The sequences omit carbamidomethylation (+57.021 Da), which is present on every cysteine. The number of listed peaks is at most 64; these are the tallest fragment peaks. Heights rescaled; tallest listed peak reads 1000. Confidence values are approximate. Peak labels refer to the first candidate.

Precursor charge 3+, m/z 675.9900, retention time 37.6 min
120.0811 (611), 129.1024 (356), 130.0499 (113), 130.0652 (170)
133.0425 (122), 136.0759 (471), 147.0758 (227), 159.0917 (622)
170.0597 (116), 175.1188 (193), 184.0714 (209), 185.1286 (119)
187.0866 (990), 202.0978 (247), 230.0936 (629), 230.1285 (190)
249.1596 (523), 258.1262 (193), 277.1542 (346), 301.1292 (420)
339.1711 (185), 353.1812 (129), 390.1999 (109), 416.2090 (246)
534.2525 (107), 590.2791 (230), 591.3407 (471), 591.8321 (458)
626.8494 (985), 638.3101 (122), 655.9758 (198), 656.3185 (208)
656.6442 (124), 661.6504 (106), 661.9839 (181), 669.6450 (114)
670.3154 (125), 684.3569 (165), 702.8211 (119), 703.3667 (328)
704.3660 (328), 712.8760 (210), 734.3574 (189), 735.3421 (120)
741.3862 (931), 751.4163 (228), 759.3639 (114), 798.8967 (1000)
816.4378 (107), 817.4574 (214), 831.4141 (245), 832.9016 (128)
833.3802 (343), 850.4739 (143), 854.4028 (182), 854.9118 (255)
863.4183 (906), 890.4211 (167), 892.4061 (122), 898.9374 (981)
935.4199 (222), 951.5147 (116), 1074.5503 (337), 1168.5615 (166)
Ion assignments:
m/z 175.12: y1
m/z 626.85: y11++
m/z 684.36: y12++
m/z 712.88: y13++
m/z 741.39: y14++
m/z 798.90: y15++
m/z 863.42: y16++
m/z 898.94: y17++
m/z 230.09: b1
m/z 301.13: b2
m/z 704.37: y13-NH3++
m/z 854.91: y16-NH3++
m/z 890.42: y17-NH3++
m/z 202.10: a1
m/z 670.32: precursor-NH3+++
m/z 230.13: int WA-CO
m/z 258.13: int WA
m/z 353.18: int APSP
m/z 159.09: imm(W)
Potential peptides: {"(carb)-WAEDGGDAPSPSKRPWAR": "99%"}
Mods: carbamylation on the N-terminus
Monoisotopic mass: 2024.9453 Da
Explained intensity: 45%
Protein match: Prolyl hydroxylase EGLN2 (EGLN2, Q96KS0)
Position in protein: 121-138
Taxon: Homo sapiens
Neutral mass: 2024.948 Da
Order not shown by the fragments: A8-A17

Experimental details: Organism: Homo sapiens. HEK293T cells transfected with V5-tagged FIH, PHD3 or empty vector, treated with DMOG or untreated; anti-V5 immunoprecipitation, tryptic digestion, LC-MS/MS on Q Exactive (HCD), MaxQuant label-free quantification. Enzyme: trypsin. The spectra were recorded with HCD fragmentation.